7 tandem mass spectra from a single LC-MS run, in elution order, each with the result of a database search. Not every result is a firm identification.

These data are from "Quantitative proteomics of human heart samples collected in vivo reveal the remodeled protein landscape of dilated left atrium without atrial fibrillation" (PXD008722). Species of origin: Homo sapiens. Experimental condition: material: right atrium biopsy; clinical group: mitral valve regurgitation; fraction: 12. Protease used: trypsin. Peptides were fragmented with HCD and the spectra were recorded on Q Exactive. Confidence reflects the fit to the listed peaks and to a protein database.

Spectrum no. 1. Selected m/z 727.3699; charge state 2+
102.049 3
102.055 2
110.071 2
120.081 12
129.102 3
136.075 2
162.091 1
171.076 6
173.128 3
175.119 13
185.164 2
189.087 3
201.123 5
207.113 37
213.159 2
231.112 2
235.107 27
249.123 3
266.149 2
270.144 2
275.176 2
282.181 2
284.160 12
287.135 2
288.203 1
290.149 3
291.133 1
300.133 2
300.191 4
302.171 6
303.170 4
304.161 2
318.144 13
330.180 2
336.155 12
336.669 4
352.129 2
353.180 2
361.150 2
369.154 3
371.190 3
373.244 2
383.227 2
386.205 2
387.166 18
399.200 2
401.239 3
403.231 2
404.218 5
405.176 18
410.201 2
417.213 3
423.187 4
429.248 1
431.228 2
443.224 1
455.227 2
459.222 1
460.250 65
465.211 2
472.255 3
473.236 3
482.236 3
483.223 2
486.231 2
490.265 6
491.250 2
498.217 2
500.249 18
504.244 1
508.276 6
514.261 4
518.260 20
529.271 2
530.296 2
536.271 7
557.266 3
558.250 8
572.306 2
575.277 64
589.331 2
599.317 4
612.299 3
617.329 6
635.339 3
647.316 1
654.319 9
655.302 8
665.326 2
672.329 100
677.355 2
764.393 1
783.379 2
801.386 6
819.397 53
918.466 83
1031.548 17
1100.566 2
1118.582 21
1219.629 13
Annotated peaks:
- 175.119: y1 +R
- 304.161: y2 +E
- 403.231: y3 +V
- 460.250: y4 +G
- 575.277: y5 +N(deam)
- 672.329: y6 +P
- 336.669: y6++
- 819.397: y7 +F
- 410.201: y7++
- 918.466: y8 +V
- 1031.548: y9 +L
- 1118.582: y10 +S
- 1219.629: y11 +T
- 235.107: b2 +SF
- 336.155: b3 +T
- 423.187: b4 +S
- 536.271: b5 +L
- 635.339: b6 +V
- 287.135: y2-NH3
- 386.205: y3-NH3
- 443.224: y4-NH3
- 557.266: y5-H2O
- 558.250: y5-NH3
- 654.319: y6-H2O
- 655.302: y6-NH3
- 801.386: y7-H2O
- 1100.566: y10-H2O
- 318.144: b3-H2O
- 405.176: b4-H2O
- 518.260: b5-H2O
- 617.329: b6-H2O
- 764.393: b7-H2O
- 207.113: a2
- 508.276: a5
- 171.076: TS-H2O internal
- 173.128: SL-CO internal
- 185.164: LV-CO internal
- 189.087: TS internal
- 201.123: SL internal
- 213.159: LV internal
- 231.112: FT-H2O internal
- 249.123: FT internal
- 282.181: SLV-H2O internal
- 284.160: TSL-H2O internal
- 300.191: SLV internal
- 302.171: TSL internal
- 401.239: TSLV internal
- 459.222: VFPN(deam) internal
- 498.217: PN(deam)GVE internal
- 102.055: imm E
- 120.081: imm F
Best match: SFTSLVFPN(deam)GVER (99%)
Calculated mass: 1452.7249 Da | Organism: Homo sapiens

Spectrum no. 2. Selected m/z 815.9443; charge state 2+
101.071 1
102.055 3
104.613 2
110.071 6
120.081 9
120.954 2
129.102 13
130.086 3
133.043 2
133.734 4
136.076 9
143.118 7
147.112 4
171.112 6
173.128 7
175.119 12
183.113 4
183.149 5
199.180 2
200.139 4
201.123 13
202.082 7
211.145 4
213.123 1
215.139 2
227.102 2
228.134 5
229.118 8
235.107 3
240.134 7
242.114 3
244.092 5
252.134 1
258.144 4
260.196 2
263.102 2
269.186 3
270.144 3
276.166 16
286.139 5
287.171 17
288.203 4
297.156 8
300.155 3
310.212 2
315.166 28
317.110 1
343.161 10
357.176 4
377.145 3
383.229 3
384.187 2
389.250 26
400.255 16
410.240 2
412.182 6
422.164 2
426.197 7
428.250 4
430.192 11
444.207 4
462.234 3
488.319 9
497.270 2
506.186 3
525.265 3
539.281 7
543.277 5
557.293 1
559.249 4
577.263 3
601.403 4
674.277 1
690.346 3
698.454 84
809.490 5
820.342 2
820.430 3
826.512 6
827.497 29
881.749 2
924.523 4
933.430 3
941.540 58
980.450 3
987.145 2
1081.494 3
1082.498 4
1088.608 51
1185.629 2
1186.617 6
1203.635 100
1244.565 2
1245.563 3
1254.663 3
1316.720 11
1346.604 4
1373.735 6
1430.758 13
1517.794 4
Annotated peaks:
- 175.119: y1 +R
- 276.166: y2 +T
- 389.250: y3 +I
- 488.319: y4 +V
- 601.403: y5 +L
- 698.454: y6 +P
- 827.497: y7 +Q(deam)
- 941.540: y8 +N
- 1088.608: y9 +F
- 1203.635: y10 +D
- 1316.720: y11 +I
- 1373.735: y12 +G
- 1430.758: y13 +G
- 1517.794: y14 +S
- 201.123: b2 +LS
- 258.144: b3 +G
- 315.166: b4 +G
- 428.250: b5 +I
- 543.277: b6 +D
- 690.346: b7 +F
- 933.430: b9 +NQ(deam)
- 809.490: y7-H2O
- 1185.629: y10-H2O
- 1186.617: y10-NH3
- 183.113: b2-H2O
- 240.134: b3-H2O
- 297.156: b4-H2O
- 410.240: b5-H2O
- 525.265: b6-H2O
- 173.128: a2
- 287.171: a4
- 400.255: a5
- 143.118: GI-CO internal
- 171.112: GI internal
- 183.149: PL-CO internal
- 202.082: SGG internal
- 211.145: PL internal
- 215.139: IT internal
- 227.102: Q(deam)P internal
- 228.134: GGI internal
- 229.118: ID internal
- 235.107: DF-CO internal
- 244.092: NQ(deam) internal
- 263.102: DF internal
- 286.139: GID internal
- 310.212: PLV internal
- 343.161: GGID internal
- 377.145: DFN internal
- 506.186: DFNQ(deam) internal
- 120.081: imm F
Best match: LSGGIDFNQ(deam)PLVITR (55%) / LSGGIDFN(deam)QPLVITR (40%)
The fragments leave the site open.
Organism: Homo sapiens

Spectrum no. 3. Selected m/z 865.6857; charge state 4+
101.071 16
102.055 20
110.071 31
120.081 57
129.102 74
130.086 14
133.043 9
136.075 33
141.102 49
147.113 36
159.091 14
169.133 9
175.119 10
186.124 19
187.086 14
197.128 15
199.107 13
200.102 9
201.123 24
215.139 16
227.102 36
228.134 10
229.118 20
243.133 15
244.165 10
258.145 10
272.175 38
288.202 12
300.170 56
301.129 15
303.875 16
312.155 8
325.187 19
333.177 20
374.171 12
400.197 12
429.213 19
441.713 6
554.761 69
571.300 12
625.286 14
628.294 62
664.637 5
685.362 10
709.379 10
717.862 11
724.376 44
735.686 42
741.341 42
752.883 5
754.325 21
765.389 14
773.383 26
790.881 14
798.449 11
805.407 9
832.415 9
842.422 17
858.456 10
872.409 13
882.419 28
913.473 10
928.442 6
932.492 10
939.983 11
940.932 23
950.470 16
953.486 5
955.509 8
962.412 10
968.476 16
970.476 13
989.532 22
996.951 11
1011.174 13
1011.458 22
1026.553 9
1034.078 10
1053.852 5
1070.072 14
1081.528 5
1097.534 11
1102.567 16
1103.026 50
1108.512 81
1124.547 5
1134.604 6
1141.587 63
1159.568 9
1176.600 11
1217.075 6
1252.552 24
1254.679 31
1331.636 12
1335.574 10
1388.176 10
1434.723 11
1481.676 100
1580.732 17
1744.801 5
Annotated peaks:
- 147.113: y1 +K
- 333.177: y3 +GE
- 625.286: y5 +YE
- 754.325: y6 +E
- 882.419: y7 +K
- 441.713: y7++
- 1011.458: y8 +E
- 1108.512: y9 +P
- 554.761: y9++
- 628.294: y10++ +F
- 1481.676: y12 +PE
- 741.341: y12++
- 1580.732: y13 +V
- 790.881: y13++
- 872.409: y14++ +Y
- 940.932: y15++ +H
- 1103.026: y18++ +PVQ
- 735.686: y18+++
- 1159.568: y19++ +I
- 773.383: y19+++
- 1217.075: y20++ +D
- 1053.852: y27+++
- 300.170: b2 +LW
- 429.213: b3 +E
- 685.362: b6 +AGK
- 798.449: b7 +L
- 913.473: b8 +D
- 1026.553: b9 +L
- 1141.587: b10 +D
- 571.300: b10++
- 1254.679: b11 +I
- 858.456: b15++
- 939.983: b16++ +Y
- 989.532: b17++ +V
- 1102.567: b19++ +PE
- 129.102: y1-H2O
- 130.086: y1-NH3
- 258.145: y2-H2O
- 1124.547: b10-NH3
- 272.175: a2
- 169.133: PV-CO internal
- 186.124: GK internal
- 197.128: PV internal
- 199.107: PE-CO internal
- 201.123: LD-CO internal
- 227.102: PE internal
- 228.134: VQ internal
- 229.118: LD internal
- 301.129: HY internal
- 325.187: PVQ internal
- 374.171: PEF internal
- 400.197: HYV internal
- 724.376: PVQHYV internal
- 101.071: imm Q
- 102.055: imm E
- 110.071: imm H
- 120.081: imm F
- 136.075: imm Y
- 159.091: imm W
Best match: LWEAGKLDLDIPVQHYVPEFPEKEYEGEK isolated at M+1 (99%)
Calculated mass: 3457.7082 Da | Organism: Homo sapiens

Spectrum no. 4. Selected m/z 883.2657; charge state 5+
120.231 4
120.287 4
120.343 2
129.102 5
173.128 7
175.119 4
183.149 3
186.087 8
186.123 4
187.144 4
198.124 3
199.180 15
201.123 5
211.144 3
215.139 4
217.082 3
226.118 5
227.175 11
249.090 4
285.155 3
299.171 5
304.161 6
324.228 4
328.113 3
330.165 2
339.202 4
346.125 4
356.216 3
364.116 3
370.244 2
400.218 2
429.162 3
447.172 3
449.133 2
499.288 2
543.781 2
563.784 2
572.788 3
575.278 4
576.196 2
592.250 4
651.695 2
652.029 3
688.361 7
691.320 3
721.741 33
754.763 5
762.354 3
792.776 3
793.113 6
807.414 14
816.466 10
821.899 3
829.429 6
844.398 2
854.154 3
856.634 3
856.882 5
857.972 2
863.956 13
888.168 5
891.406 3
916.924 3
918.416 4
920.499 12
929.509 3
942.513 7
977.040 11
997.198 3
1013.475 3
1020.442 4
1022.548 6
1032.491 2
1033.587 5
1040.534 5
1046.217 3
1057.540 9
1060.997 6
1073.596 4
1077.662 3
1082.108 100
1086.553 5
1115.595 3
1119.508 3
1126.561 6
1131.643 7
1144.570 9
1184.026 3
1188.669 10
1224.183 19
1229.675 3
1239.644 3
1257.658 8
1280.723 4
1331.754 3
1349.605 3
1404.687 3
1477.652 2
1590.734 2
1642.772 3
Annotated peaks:
- 175.119: y1 +R
- 304.161: y2 +E
- 1086.553: y9
- 543.781: y9++
- 807.414: y14++
- 863.956: y15++ +L
- 920.499: y16++ +I
- 977.040: y17++ +L
- 651.695: y17+++
- 1033.587: y18++ +I
- 1082.108: y19++ +P
- 721.741: y19+++
- 1131.643: y20++ +V
- 754.763: y20+++
- 1188.669: y21++ +N
- 792.776: y21+++
- 1224.183: y22++ +A
- 1280.723: y23++ +I
- 854.154: y23+++
- 227.175: b2 +LL
- 356.216: b3 +E
- 829.429: b7
- 942.513: b8 +L
- 1057.540: b9 +D
- 1144.570: b10 +S
- 572.788: b10++
- 1257.658: b11 +L
- 1404.687: b12 +M(ox)
- 1073.596: y19-NH3++
- 1126.561: b10-H2O
- 563.784: b10-H2O++
- 1239.644: b11-H2O
- 916.924: b16-H2O++
- 199.180: a2
- 173.128: SL-CO internal
- 183.149: PI-CO internal
- 186.087: AN internal
- 187.144: TI-CO internal
- 201.123: SL internal
- 211.144: PI internal
- 215.139: TI internal
- 217.082: ES internal
- 249.090: M(ox)T internal
- 285.155: ANV internal
- 299.171: IAN internal
- 324.228: PIL internal
- 328.113: TDE-H2O internal
- 330.165: LES internal
- 346.125: TDE internal
- 364.116: M(ox)TD internal
- 400.218: TIAN internal
- 447.172: TDET internal
- 652.029: y17+++ isotope
- 793.113: y21+++ isotope
Best match: LLESKEELDSLM(ox)TDETIANVPILILGNKIDRPEAISEER isolated at M+2 (99%)
Calculated mass: 4409.2887 Da | Organism: Homo sapiens

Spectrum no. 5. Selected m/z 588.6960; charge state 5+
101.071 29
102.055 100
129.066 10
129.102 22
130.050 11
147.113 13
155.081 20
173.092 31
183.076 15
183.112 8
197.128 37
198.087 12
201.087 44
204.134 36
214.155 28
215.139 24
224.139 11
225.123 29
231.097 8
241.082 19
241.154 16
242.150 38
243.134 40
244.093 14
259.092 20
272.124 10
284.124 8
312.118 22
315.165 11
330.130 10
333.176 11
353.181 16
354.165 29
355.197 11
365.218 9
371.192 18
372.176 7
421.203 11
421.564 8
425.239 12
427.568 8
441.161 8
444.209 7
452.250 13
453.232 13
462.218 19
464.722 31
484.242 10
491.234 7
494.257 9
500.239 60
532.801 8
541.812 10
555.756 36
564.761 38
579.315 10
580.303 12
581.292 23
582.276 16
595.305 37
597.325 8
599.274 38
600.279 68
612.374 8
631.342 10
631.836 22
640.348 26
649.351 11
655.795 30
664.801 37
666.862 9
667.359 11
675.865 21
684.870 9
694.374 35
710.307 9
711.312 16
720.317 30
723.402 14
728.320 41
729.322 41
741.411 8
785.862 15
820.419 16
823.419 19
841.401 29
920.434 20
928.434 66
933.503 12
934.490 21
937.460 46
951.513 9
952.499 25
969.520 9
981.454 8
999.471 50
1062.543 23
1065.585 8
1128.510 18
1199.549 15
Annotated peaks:
- 147.113: y1 +K
- 204.134: y2 +G
- 333.176: y3 +E
- 462.218: y4 +E
- 599.274: y5 +H
- 728.320: y6 +E
- 841.401: y7 +L
- 421.203: y7++
- 928.434: y8 +S
- 464.722: y8++
- 999.471: y9 +A
- 500.239: y9++
- 1128.510: y10 +E
- 564.761: y10++
- 1199.549: y11 +A
- 600.279: y11++
- 664.801: y12++ +E
- 729.322: y13++ +E
- 785.862: y14++ +L
- 937.460: y25+++
- 242.150: b2 +QL
- 371.192: b3 +E
- 969.520: b8
- 541.812: b9++ +L
- 649.351: b11++ +QS
- 684.870: b12++ +A
- 741.411: b13++ +L
- 129.102: y1-H2O
- 315.165: y3-H2O
- 444.209: y4-H2O
- 710.307: y6-H2O
- 981.454: y9-H2O
- 491.234: y9-H2O++
- 555.756: y10-H2O++
- 655.795: y12-H2O++
- 720.317: y13-H2O++
- 224.139: b2-H2O
- 225.123: b2-NH3
- 353.181: b3-H2O
- 354.165: b3-NH3
- 452.250: b4-H2O
- 453.232: b4-NH3
- 581.292: b5-H2O
- 582.276: b5-NH3
- 355.197: b6-H2O++
- 951.513: b8-H2O
- 952.499: b8-NH3
- 1065.585: b9-NH3
- 532.801: b9-H2O++
- 597.325: b10-NH3++
- 640.348: b11-H2O++
- 675.865: b12-H2O++
- 101.071: a1
- 214.155: a2
- 173.092: EA-CO internal
- 183.076: EA-H2O internal
- 201.087: EA internal
- 215.139: LE-CO internal
- 231.097: EE-CO internal
- 241.082: EE-H2O internal
- 243.134: LE internal
- 259.092: EE internal
- 272.124: AEA internal
- 312.118: EEA-H2O internal
- 330.130: EEA internal
- 372.176: LEE internal
- 102.055: imm E
- 711.312: y6-H2O isotope
Best match: QLEVEKLELQSALEEAEASLEHEEGK isolated at M+1 (99%)
Calculated mass: 2937.4455 Da | Organism: Homo sapiens

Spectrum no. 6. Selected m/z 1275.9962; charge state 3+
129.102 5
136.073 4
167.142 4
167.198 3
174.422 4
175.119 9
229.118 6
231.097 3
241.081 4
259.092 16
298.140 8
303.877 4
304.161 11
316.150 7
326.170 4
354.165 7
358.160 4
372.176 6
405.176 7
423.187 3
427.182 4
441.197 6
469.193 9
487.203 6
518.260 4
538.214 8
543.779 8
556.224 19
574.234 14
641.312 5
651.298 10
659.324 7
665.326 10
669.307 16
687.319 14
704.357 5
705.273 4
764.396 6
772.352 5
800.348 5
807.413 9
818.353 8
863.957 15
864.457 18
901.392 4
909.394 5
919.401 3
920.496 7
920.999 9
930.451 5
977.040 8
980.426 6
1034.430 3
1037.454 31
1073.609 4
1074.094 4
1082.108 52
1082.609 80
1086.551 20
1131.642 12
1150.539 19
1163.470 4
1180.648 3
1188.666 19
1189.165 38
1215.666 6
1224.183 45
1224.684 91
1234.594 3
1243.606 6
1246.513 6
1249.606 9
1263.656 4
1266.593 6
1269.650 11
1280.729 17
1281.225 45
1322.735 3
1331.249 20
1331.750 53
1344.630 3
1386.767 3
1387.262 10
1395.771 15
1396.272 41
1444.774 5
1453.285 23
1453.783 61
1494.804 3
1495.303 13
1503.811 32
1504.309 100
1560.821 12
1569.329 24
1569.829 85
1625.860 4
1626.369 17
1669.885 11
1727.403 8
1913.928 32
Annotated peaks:
- 175.119: y1 +R
- 304.161: y2 +E
- 704.357: y6
- 930.451: y8 +PE
- 1086.551: y9 +R
- 543.779: y9++
- 807.413: y14++
- 863.957: y15++ +L
- 920.496: y16++ +I
- 977.040: y17++ +L
- 1082.108: y19++ +PI
- 1131.642: y20++ +V
- 1188.666: y21++ +N
- 1224.183: y22++ +A
- 1280.729: y23++ +I
- 1331.249: y24++ +T
- 1395.771: y25++ +E
- 1453.285: y26++ +D
- 1503.811: y27++ +T
- 1569.329: y28++ +M
- 1625.860: y29++ +L
- 259.092: b2 +EE
- 372.176: b3 +L
- 487.203: b4 +D
- 574.234: b5 +S
- 687.319: b6 +L
- 818.353: b7 +M
- 919.401: b8 +T
- 1034.430: b9 +D
- 1163.470: b10 +E
- 1560.821: b28++
- 1215.666: y22-NH3++
- 1322.735: y24-NH3++
- 1386.767: y25-H2O++
- 1387.262: y25-NH3++
- 1444.774: y26-NH3++
- 1494.804: y27-H2O++
- 1495.303: y27-NH3++
- 241.081: b2-H2O
- 354.165: b3-H2O
- 469.193: b4-H2O
- 556.224: b5-H2O
- 669.307: b6-H2O
- 800.348: b7-H2O
- 901.392: b8-H2O
- 1246.513: b11-H2O
- 231.097: a2
- 659.324: a6
- 1269.650: prec-NH3+++
- 298.140: PEA internal
- 316.150: LDS internal
- 358.160: ELD internal
- 864.457: y15++ isotope
- 920.999: y16++ isotope
- 1082.609: y19++ isotope
- 1189.165: y21++ isotope
- 1224.684: y22++ isotope
- 1281.225: y23++ isotope
- 1331.750: y24++ isotope
- 1396.272: y25++ isotope
- 1453.783: y26++ isotope
- 1504.309: y27++ isotope
- 1569.829: y28++ isotope
- 1626.369: y29++ isotope
Best match: EELDSLMTDETIANVPILILGNKIDRPEAISEER isolated at M+2 (98%)
Calculated mass: 3822.9561 Da | Organism: Homo sapiens

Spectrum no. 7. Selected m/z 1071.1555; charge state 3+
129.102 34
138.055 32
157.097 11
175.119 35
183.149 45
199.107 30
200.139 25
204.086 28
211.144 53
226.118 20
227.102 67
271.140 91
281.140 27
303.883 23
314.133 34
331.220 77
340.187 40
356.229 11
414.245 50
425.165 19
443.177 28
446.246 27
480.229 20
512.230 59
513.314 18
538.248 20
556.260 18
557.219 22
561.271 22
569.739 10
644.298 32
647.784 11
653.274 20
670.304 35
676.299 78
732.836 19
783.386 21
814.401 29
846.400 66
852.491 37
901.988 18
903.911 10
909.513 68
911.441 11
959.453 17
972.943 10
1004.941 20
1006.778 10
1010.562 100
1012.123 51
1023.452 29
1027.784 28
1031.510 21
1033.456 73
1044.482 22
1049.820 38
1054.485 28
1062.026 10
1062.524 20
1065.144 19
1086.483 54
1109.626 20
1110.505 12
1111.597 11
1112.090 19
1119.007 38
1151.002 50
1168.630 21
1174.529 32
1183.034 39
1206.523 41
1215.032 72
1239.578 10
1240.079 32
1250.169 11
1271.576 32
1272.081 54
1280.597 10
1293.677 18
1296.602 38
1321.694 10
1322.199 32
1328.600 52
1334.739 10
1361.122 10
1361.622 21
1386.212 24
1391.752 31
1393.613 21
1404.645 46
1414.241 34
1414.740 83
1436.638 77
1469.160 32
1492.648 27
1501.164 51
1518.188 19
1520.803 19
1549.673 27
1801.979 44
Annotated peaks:
- 175.119: y1 +R
- 331.220: y2 +R
- 446.246: y3 +D
- 561.271: y4 +D
- 281.140: y4++
- 676.299: y5 +D
- 1023.452: y8 +M(ox)VT
- 512.230: y8++
- 569.739: y9++ +D
- 647.784: y11++ +GV
- 732.836: y13++ +IG
- 846.400: y15++ +NL
- 903.911: y16++ +D
- 1086.483: y18++ +FW(diox)
- 1151.002: y19++ +E
- 1215.032: y20++ +Q
- 1271.576: y21++ +L
- 1328.600: y22++ +N
- 1436.638: y24++ +SE
- 1501.164: y25++ +E
- 1549.673: y26++ +P
- 1033.456: y26+++
- 211.144: b2 +LP
- 340.187: b3 +E
- 556.260: b5 +SE
- 670.304: b6 +N
- 783.386: b7 +L
- 911.441: b8 +Q
- 959.453: y8-CH4SO
- 480.229: y8-CH4SO++
- 814.401: y15-CH4SO++
- 1054.485: y18-CH4SO++
- 1119.007: y19-CH4SO++
- 1183.034: y20-CH4SO++
- 1206.523: y20-NH3++
- 1239.578: y21-CH4SO++
- 1296.602: y22-CH4SO++
- 1469.160: y25-CH4SO++
- 1492.648: y25-NH3++
- 538.248: b5-H2O
- 653.274: b6-NH3
- 183.149: a2
- 1049.820: prec-CH4SO+++
- 1065.144: prec-H2O+++
- 314.133: PES internal
- 443.177: PESE internal
- 557.219: PESEN internal
- 1272.081: y21++ isotope
Best match: LPESENLQEFW(diox)DNLIGGVDM(ox)VTDDDRR (85%)
Calculated mass: 3210.4412 Da | Organism: Homo sapiens